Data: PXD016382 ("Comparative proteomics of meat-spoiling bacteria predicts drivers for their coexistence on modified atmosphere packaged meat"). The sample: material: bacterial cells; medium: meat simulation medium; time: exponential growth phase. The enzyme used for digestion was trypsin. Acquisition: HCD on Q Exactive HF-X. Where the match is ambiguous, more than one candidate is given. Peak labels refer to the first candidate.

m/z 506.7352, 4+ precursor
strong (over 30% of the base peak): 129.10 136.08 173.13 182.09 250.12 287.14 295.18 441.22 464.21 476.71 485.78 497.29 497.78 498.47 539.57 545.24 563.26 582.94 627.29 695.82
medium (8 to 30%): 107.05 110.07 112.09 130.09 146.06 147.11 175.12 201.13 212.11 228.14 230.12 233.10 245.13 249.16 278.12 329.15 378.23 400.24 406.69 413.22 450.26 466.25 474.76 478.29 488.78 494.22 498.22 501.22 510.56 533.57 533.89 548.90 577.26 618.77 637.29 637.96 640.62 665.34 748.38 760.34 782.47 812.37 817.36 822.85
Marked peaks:
| m/z | ion |
|---|---|
| 175.12 | y1 +R |
| 466.25 | y3 +YQ |
| 441.22 | y7(2+) |
| 563.26 | y9(2+) +DE |
| 627.29 | y10(2+) +Q |
| 695.82 | y11(2+) +H |
| 464.21 | y11(3+) |
| 760.34 | y12(2+) +E |
| 817.36 | y13(2+) +N |
| 545.24 | y13(3+) |
| 582.94 | y14(3+) +L |
| 637.29 | y15(3+) +Y |
| 278.12 | b2 +NY |
| 618.77 | y10-17(2+) |
| 250.12 | a2 |
| 228.14 | internal LN |
| 110.07 | imm(H) |
| 112.09 | imm(R-17) |
| 136.08 | imm(Y) |
Shortlist:
* NYLNEHQDESGRDYQR (very high)
Mods: none; Chemical formula: C83H122N28O32; Precursor mass error: +16.6 ppm; Matched intensity: 42%; Cleavages seen: 10 of 15; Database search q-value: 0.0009; Measured neutral mass: 2022.912 Da